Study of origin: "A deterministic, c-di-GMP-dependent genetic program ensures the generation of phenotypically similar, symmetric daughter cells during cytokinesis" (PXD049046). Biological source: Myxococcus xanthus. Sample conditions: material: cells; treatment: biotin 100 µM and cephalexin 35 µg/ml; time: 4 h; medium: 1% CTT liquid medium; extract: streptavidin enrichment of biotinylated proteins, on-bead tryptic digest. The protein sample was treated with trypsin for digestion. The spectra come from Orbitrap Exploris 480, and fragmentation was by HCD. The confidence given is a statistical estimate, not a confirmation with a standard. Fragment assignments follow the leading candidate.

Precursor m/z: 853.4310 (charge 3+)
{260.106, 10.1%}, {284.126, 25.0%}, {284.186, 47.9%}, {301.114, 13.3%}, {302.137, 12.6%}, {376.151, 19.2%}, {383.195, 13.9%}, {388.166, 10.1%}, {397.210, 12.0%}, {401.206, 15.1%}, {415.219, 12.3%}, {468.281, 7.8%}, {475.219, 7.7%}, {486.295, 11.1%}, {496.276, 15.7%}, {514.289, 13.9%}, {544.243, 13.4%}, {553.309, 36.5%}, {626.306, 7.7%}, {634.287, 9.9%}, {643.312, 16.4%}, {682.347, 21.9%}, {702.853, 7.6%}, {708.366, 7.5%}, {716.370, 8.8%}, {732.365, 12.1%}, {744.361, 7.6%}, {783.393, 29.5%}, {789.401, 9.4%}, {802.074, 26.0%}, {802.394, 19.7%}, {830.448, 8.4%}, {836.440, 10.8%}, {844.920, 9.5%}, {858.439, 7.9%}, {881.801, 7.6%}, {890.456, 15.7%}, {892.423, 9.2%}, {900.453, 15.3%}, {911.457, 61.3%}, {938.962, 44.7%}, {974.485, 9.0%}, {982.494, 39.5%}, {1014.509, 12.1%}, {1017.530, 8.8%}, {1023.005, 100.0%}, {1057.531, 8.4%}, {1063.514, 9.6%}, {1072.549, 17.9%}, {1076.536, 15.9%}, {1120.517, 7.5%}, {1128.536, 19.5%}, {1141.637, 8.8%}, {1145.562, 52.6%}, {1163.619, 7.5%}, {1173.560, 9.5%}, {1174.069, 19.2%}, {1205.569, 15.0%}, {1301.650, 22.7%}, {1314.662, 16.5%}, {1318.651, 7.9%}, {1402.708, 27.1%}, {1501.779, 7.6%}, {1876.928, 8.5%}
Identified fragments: [(553.31, "y5"), (682.35, "y6"), (783.39, "y7"), (911.46, "y9"), (982.49, "y10"), (1145.56, "y11"), (1301.65, "y13"), (1402.71, "y14"), (1501.78, "y15"), (938.96, "y18++"), (974.49, "y19++"), (1023.01, "y20++"), (1072.55, "y21++"), (1173.56, "y23++"), (415.22, "b4"), (514.29, "b5"), (1057.53, "b10"), (1314.66, "b13"), (1876.93, "b19"), (383.20, "y7-H2O++"), (836.44, "y8-H2O"), (1128.54, "y11-NH3"), (1014.51, "y20-NH3++"), (1063.51, "y21-H2O++"), (397.21, "b4-H2O"), (496.28, "b5-H2O"), (486.30, "a5"), (284.13, "N(+0.98)SV-H2O internal"), (302.14, "N(+0.98)SV internal"), (376.15, "PYD internal"), (475.22, "PYDV internal"), (544.24, "PAPYD internal"), (643.31, "PAPYDV internal"), (1174.07, "y23++ iso1")]
Candidate peptides:
#1 VLN(+0.98)SVPAPYDVTGVYAGATEPTHAK, 0.95
Modifications: deamidation on N3; Molecular formula: C115H176N28O38; Theoretical neutral mass: 2557.2700 Da; Cleavages seen: 15 of 24; Taxon: Myxococcus xanthus